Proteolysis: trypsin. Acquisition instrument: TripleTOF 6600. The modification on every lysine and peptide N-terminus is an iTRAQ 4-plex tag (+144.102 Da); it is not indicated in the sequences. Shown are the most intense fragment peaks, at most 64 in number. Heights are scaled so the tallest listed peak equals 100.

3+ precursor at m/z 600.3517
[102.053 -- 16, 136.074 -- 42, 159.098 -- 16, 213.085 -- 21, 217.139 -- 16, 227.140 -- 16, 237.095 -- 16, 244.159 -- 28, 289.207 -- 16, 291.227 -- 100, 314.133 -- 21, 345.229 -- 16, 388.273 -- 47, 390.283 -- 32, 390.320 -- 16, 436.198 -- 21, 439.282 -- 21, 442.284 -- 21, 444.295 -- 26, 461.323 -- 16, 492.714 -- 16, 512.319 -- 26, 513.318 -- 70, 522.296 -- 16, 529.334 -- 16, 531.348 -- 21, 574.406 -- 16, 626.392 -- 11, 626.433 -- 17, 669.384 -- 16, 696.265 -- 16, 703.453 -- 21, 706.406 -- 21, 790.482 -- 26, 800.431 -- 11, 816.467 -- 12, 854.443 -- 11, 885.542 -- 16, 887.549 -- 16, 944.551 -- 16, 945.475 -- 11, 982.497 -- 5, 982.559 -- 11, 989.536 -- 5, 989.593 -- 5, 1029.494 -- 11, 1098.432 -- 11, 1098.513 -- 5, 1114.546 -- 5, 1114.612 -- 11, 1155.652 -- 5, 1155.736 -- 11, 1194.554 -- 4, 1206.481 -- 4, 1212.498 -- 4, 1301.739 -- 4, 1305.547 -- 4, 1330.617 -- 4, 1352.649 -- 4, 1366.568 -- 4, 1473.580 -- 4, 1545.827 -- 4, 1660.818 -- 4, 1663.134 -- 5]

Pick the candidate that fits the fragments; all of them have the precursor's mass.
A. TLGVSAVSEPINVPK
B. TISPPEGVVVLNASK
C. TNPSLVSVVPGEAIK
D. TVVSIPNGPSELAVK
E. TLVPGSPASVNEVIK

D (TVVSIPNGPSELAVK).

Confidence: 99%
Marked peaks:
* 102.053 = imm E
* 314.133 = int. PSE
* 345.229 = b2
* 390.283 = y2
* 444.295 = b3
* 461.323 = y3
* 513.318 = b4-H2O
* 574.406 = y4
* 626.392 = b5-H2O
* 669.384 = y12-H2O 2+
* 703.453 = y5
* 790.482 = y6
* 887.549 = y7
* 944.551 = y8
* 1155.652 = y10